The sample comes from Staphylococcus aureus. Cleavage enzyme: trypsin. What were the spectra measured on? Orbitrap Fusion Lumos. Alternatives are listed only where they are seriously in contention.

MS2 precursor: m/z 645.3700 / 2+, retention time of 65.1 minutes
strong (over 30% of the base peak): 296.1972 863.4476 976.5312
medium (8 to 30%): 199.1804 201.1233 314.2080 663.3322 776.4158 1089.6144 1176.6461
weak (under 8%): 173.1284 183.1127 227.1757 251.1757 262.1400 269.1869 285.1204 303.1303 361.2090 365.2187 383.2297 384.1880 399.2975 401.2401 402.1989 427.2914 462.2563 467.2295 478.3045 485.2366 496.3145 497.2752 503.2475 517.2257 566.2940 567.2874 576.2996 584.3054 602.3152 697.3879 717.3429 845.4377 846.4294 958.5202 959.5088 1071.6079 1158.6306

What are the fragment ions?
| m/z | ion |
|---|---|
| 262.1400 | y2 |
| 361.2090 | y3 |
| 462.2563 | y4 |
| 576.2996 | y5 |
| 663.3322 | y6 |
| 776.4158 | y7 |
| 863.4476 | y8 |
| 976.5312 | y9 |
| 1089.6144 | y10 |
| 1176.6461 | y11 |
| 201.1233 | b2 |
| 314.2080 | b3 |
| 427.2914 | b4 |
| 845.4377 | y8-H2O |
| 958.5202 | y9-H2O |
| 959.5088 | y9-NH3 |
| 1071.6079 | y10-H2O |
| 1158.6306 | y11-H2O |
| 183.1127 | b2-H2O |
| 296.1972 | b3-H2O |
| 496.3145 | b5-H2O |
| 173.1284 | a2 |
| 399.2975 | a4 |
| 199.1804 | LI-CO internal |
| 227.1757 | LI internal |
| 285.1204 | SNT-H2O internal |
| 303.1303 | SNT internal |
| 401.2401 | SLIS internal |
| 402.1989 | SISN internal |

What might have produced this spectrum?
ISLISISNTVDK, 99%

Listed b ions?
b2, b3 and b4.